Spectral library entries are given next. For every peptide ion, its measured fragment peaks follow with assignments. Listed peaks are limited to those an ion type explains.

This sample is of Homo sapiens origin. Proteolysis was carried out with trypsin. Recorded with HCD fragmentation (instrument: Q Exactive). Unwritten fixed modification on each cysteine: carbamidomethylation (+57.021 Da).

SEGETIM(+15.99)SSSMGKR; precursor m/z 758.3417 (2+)
- 175.119 : 312 "y1"
- 187.071 : 146 "internal EG"
- 189.087 : 258 "a2"
- 217.082 : 332 "b2"
- 270.108 : 119 "internal GET-18"
- 274.103 : 216 "b3"
- 288.119 : 151 "internal GET"
- 360.234 : 136 "y3"
- 375.150 : 52 "a4"
- 385.136 : 43 "b4-18"
- 403.145 : 163 "b4"
- 474.747 : 38 "y9-64^2"
- 486.182 : 155 "b5-18"
- 491.275 : 57 "y4"
- 504.193 : 120 "b5"
- 506.748 : 118 "y9^2"
- 525.273 : 36 "y10-64^2"
- 557.272 : 161 "y10^2"
- 578.307 : 106 "y5"
- 589.283 : 38 "a6"
- 599.265 : 111 "b6-18"
- 617.275 : 43 "b6"
- 618.304 : 140 "y12-64^2"
- 641.296 : 56 "y12-18^2"
- 650.303 : 273 "y12^2"
- 665.338 : 287 "y6"
- 726.340 : 311 "prec-64^2"
- 749.339 : 202 "prec-18^2"
- 752.369 : 904 "y7"
- 835.407 : 722 "y8-64"
- 881.389 : 48 "y8-18"
- 899.405 : 1000 "y8"
- 948.490 : 331 "y9-64"
- 1012.488 : 413 "y9"
- 1049.537 : 341 "y10-64"
- 1113.536 : 384 "y10"
- 1235.599 : 127 "y12-64"
- 1299.596 : 153 "y12"
Confidence in the match: 0.99

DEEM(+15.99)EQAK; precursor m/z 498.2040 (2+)
- 102.055 : 117 "imm E"
- 129.102 : 348 "y1-18"
- 130.086 : 109 "y1-17"
- 147.112 : 281 "y1"
- 217.081 : 1000 "a2"
- 218.150 : 294 "y2"
- 245.076 : 388 "b2"
- 258.108 : 78 "internal EQ"
- 277.086 : 87 "internal EM(+15.99)"
- 329.181 : 100 "y3-17"
- 457.242 : 81 "y4-18"
- 475.250 : 248 "y4"
- 558.286 : 254 "y5-64"
- 622.285 : 388 "y5"
- 687.328 : 352 "y6-64"
- 733.316 : 84 "y6-18"
- 751.328 : 528 "y6"
Confidence in the match: 0.99